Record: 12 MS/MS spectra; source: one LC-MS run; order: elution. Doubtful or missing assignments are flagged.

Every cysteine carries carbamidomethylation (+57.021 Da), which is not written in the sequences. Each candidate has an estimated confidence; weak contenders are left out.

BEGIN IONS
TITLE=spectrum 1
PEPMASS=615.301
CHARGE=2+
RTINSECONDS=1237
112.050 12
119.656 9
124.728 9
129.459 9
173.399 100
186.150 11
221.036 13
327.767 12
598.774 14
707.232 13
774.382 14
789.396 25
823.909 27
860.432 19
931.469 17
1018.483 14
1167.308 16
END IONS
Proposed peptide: NPSAAAANPMASK (prob. 90%)
Cleavages seen: 4 of 12
Annotation: 789.396 -> y8, 860.432 -> y9, 931.469 -> y10, 1018.483 -> y11

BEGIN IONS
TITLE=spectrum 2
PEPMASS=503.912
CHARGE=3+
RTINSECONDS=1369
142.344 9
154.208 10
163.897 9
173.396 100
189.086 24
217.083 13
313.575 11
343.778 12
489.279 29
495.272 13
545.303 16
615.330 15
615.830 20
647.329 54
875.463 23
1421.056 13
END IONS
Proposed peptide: SEGM[+15.9949]TLGDTIADRK (prob. 90%)
Cleavages seen: 4 of 13
Annotation: 489.279 -> y4, 875.463 -> y8, 545.303 -> y10²⁺, 647.329 -> y12²⁺, 217.083 -> b2, 615.330 -> y12-CH4SO²⁺, 189.086 -> a2, 615.830 -> y12-CH4SO²⁺ isotope

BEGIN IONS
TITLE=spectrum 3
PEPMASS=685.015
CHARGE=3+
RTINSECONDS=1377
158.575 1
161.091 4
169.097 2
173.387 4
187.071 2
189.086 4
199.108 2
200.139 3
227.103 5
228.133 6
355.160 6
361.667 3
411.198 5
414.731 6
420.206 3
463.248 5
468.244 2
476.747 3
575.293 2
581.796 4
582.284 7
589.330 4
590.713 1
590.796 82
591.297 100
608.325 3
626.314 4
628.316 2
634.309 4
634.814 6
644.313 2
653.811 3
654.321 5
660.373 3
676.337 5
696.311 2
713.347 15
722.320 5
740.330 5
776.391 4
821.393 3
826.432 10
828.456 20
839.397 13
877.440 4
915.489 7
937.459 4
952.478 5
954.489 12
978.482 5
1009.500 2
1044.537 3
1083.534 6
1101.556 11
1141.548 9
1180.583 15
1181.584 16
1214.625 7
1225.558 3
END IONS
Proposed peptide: HASASQGTVIGESPAAGQSVAK (prob. 90%)
Cleavages seen: 8 of 21
Annotation: 589.330 -> y6, 660.373 -> y7, 828.456 -> y9, 414.731 -> y9²⁺, 915.489 -> y10, 1044.537 -> y11, 1101.556 -> y12, 1214.625 -> y13, 740.330 -> b8, 839.397 -> b9, 420.206 -> b9²⁺, 952.478 -> b10, 476.747 -> b10²⁺, 1009.500 -> b11, 1225.558 -> b13, 200.139 -> y2-H2O, 1083.534 -> y12-H2O, 722.320 -> b8-H2O, 361.667 -> b8-H2O²⁺, 821.393 -> b9-H2O, 411.198 -> b9-H2O²⁺
Likely also present: TSPEQLSYGTTGK, 2+, precursor 684.84. Ions: 189.086 -> b2, 463.248 -> y5, 626.314 -> y6, 713.347 -> y7, 826.432 -> y8, 954.489 -> y9, 1180.583 -> y11

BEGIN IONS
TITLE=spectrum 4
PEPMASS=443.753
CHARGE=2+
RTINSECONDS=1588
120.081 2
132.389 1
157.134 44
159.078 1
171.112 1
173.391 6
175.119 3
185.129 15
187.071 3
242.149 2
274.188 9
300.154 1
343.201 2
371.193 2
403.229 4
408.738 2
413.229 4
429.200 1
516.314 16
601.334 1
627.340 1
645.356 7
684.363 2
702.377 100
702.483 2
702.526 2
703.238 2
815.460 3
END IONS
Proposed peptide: ALGEIEVR (prob. 99%)
Cleavages seen: 7 of 7
Annotation: 175.119 -> y1, 274.188 -> y2, 403.229 -> y3, 516.314 -> y4, 645.356 -> y5, 702.377 -> y6, 815.460 -> y7, 185.129 -> b2, 242.149 -> b3, 371.193 -> b4, 627.340 -> y5-H2O, 684.363 -> y6-H2O, 157.134 -> a2, 159.078 -> GE-CO internal, 171.112 -> LG internal, 187.071 -> GE internal, 300.154 -> LGE internal, 429.200 -> GEIE internal

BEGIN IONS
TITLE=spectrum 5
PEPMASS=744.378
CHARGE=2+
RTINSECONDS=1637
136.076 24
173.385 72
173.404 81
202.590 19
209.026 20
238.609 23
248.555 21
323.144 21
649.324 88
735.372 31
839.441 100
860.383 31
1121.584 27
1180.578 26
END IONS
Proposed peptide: RPSVQVGDPFEEK (prob. 60%)
Annotation: 649.324 -> y5, 839.441 -> b8, 735.372 -> precursor-H2O²⁺

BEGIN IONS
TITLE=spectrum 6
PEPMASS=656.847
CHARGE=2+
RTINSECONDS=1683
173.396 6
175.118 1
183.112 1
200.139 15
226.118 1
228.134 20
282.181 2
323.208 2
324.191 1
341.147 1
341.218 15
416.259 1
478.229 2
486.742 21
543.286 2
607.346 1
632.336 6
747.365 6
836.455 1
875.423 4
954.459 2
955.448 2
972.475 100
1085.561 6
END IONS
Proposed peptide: NLIPQDSEQLR (prob. 99%)
Cleavages seen: 7 of 10
Annotation: 175.118 -> y1, 416.259 -> y3, 632.336 -> y5, 747.365 -> y6, 875.423 -> y7, 972.475 -> y8, 486.742 -> y8²⁺, 1085.561 -> y9, 543.286 -> y9²⁺, 228.134 -> b2, 341.218 -> b3, 954.459 -> y8-H2O, 955.448 -> y8-NH3, 478.229 -> y8-NH3²⁺, 323.208 -> b3-H2O, 324.191 -> b3-NH3, 200.139 -> a2, 226.118 -> PQ internal, 341.147 -> PQD internal

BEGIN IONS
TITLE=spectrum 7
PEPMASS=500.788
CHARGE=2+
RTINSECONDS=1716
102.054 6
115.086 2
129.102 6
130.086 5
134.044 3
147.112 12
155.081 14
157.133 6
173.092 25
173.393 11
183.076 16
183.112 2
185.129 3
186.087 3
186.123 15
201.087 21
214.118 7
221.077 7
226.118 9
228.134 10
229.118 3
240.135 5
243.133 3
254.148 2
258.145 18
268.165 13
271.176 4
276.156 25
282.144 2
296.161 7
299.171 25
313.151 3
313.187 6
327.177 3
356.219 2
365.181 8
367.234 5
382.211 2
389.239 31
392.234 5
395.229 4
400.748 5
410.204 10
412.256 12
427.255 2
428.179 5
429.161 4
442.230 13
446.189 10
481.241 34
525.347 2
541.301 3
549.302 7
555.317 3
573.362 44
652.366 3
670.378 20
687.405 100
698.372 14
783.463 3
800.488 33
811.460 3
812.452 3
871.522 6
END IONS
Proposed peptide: EAINALIEK (prob. 99%)
Cleavages seen: 7 of 8
Annotation: 147.112 -> y1, 276.156 -> y2, 389.239 -> y3, 573.362 -> y5, 687.405 -> y6, 800.488 -> y7, 400.748 -> y7²⁺, 871.522 -> y8, 201.087 -> b2, 129.102 -> y1-H2O, 130.086 -> y1-NH3, 258.145 -> y2-H2O, 670.378 -> y6-NH3, 783.463 -> y7-NH3, 392.234 -> y7-NH3²⁺, 183.076 -> b2-H2O, 296.161 -> b3-H2O, 410.204 -> b4-H2O, 481.241 -> b5-H2O, 102.054 -> a1, 173.092 -> a2, 157.133 -> AI-CO internal, 185.129 -> AI internal, 186.087 -> NA internal, 228.134 -> IN internal, 243.133 -> IE internal, 299.171 -> AIN internal, 356.219 -> LIE internal, 412.256 -> INAL internal, 427.255 -> ALIE internal

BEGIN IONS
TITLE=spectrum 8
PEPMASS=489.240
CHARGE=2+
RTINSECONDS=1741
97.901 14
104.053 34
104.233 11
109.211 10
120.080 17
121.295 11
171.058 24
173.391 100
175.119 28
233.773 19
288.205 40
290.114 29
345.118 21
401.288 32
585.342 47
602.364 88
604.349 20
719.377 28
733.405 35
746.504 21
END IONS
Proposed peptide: EDMNSLLR (prob. 99%)
Cleavages seen: 5 of 7
Annotation: 175.119 -> y1, 288.205 -> y2, 401.288 -> y3, 602.364 -> y5, 733.405 -> y6, 585.342 -> y5-NH3, 104.053 -> immonium M

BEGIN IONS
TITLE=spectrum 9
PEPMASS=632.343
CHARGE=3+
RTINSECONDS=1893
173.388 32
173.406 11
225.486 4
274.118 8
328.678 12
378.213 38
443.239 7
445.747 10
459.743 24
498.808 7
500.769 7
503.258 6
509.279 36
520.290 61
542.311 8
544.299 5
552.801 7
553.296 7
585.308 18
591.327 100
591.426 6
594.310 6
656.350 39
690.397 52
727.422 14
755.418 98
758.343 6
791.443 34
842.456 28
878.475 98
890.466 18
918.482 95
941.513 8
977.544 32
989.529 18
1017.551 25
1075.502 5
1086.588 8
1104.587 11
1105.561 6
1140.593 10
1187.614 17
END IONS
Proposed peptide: RGQTVNVYVSTVAPTFR (prob. 99%)
Cleavages seen: 10 of 16
Annotation: 520.290 -> y4, 591.327 -> y5, 690.397 -> y6, 791.443 -> y7, 878.475 -> y8, 977.544 -> y9, 443.239 -> b4, 542.311 -> b5, 656.350 -> b6, 328.678 -> b6²⁺, 755.418 -> b7, 378.213 -> b7²⁺, 918.482 -> b8, 459.743 -> b8²⁺, 1017.551 -> b9, 509.279 -> b9²⁺, 1104.587 -> b10, 552.801 -> b10²⁺, 503.258 -> y4-NH3, 500.769 -> b9-NH3²⁺, 1187.614 -> b11-H2O, 594.310 -> b11-H2O²⁺, 727.422 -> a7

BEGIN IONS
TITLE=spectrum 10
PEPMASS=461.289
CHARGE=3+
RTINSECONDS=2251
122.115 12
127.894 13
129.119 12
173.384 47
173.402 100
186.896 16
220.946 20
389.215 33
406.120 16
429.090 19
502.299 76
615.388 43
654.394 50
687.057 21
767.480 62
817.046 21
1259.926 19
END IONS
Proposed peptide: IREIAALLLVDR (prob. 90%)
Cleavages seen: 4 of 11
Annotation: 389.215 -> y3, 502.299 -> y4, 615.388 -> y5, 654.394 -> b6, 767.480 -> b7

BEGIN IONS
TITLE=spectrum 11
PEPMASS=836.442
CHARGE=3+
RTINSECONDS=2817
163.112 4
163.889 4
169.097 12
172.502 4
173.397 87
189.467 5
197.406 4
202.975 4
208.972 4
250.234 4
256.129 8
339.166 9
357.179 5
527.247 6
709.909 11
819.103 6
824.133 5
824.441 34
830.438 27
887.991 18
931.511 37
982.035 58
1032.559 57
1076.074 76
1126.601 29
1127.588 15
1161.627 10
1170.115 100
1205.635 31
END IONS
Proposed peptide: PASTSTTSGALDEVLFTLGQSLRR (prob. 90%)
Cleavages seen: 9 of 23
Annotation: 709.909 -> y12²⁺, 887.991 -> y16²⁺, 931.511 -> y17²⁺, 982.035 -> y18²⁺, 1032.559 -> y19²⁺, 1076.074 -> y20²⁺, 1126.601 -> y21²⁺, 1170.115 -> y22²⁺, 1205.635 -> y23²⁺, 169.097 -> b2, 256.129 -> b3, 357.179 -> b4, 339.166 -> b4-H2O, 527.247 -> b6-H2O, 830.438 -> precursor-H2O³⁺

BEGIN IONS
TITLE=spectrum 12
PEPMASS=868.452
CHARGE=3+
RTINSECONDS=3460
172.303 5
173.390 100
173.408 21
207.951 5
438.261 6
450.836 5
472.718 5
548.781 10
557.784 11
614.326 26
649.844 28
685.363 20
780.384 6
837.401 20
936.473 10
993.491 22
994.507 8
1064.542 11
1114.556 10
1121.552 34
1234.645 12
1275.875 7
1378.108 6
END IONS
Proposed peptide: MLGNQEIQSLIAAIGAGVGEEFDIK (prob. 90%)
Cleavages seen: 8 of 24
Annotation: 780.384 -> y6, 837.401 -> y7, 936.473 -> y8, 993.491 -> y9, 1064.542 -> y10, 1121.552 -> y11, 1234.645 -> y12, 1114.556 -> b10

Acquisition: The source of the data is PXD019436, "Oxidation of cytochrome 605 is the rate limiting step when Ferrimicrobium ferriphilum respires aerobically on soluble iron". Organism: Ferrimicrobium acidiphilum DSM 19497. Enzymatic digestion was performed using trypsin. Instrument = Orbitrap Fusion; fragmentation = HCD.